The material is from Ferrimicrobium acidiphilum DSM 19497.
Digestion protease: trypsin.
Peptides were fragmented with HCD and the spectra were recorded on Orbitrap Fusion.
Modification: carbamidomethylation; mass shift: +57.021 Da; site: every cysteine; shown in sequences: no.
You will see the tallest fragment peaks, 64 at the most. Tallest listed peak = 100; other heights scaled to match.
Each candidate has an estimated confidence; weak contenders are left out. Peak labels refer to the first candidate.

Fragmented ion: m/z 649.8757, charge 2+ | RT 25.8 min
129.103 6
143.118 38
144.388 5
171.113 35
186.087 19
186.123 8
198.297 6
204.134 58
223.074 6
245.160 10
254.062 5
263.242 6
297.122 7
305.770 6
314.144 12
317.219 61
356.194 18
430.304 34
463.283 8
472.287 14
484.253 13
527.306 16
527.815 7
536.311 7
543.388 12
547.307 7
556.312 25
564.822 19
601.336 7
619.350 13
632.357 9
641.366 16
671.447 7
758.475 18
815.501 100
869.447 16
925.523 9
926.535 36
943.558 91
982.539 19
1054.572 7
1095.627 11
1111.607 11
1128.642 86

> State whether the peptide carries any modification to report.
The answer is no.

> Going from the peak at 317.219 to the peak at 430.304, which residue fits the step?
They sit 113.085 apart, and that matches leucine or isoleucine (L/I) (residue mass 113.084).

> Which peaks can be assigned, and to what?
204.134 y2 | 317.219 y3 | 430.304 y4 | 543.388 y5 | 671.447 y6 | 758.475 y7 | 815.501 y8 | 943.558 y9 | 472.287 y9^2 | 536.311 y10^2 | 1128.642 y11 | 564.822 y11^2 | 171.113 b2 | 356.194 b4 | 484.253 b5 | 869.447 b9 | 982.539 b10 | 1095.627 b11 | 129.103 y1-H2O | 186.123 y2-H2O | 926.535 y9-NH3 | 463.283 y9-H2O^2 | 527.306 y10-H2O^2 | 1111.607 y11-NH3 | 556.312 y11-NH3^2 | 143.118 a2 | 641.366 p-NH3^2 | 186.087 internal GQ | 314.144 internal GQQ

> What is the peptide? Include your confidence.
AVGQQGSQIILGK
Match probability: 99%

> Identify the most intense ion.
The ion y8 gives the peak at m/z 815.501; it corresponds to the last 8 residues (GSQIILGK), charge 1+.

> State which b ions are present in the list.
b2, b4, b5, b9, b10 and b11.